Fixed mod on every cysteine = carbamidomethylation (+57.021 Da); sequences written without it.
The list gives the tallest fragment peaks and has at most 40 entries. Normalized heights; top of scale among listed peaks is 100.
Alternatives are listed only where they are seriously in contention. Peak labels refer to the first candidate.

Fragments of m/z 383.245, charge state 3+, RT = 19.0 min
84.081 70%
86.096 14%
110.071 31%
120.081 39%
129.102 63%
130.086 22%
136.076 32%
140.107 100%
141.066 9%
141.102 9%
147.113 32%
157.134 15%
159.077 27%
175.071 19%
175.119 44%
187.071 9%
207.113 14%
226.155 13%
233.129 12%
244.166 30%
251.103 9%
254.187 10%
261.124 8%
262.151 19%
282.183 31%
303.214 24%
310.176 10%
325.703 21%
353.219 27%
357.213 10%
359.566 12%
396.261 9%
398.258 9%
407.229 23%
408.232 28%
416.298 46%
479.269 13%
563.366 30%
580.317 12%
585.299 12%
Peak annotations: 84.081 immonium K-NH3; 129.102 y1-H2O; 130.086 y1-NH3; 141.102 a2; 147.113 y1; 226.155 y2-H2O; 244.166 y2; 353.219 b3; 359.566 y9+++; 398.258 y7++
Matches:
1. APK[Propionyl]PKAAK[Propionyl]PK	25%
2. APK[Propionyl]PK[Propionyl]AAKPK	10%

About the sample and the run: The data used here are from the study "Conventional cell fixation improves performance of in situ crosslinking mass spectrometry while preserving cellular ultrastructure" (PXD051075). Species listed for the study: Escherichia coli and Homo sapiens. The sample: strain: A549; material: cells; treatment: 4% formaldehyde fixation; dose: 1 mM labeling reagent; time: 30 min labeling; medium: Ham's F-12K with 10% FBS. The protein sample was treated with trypsin for digestion. Fragmentation was carried out by HCD, with Orbitrap Eclipse as the instrument.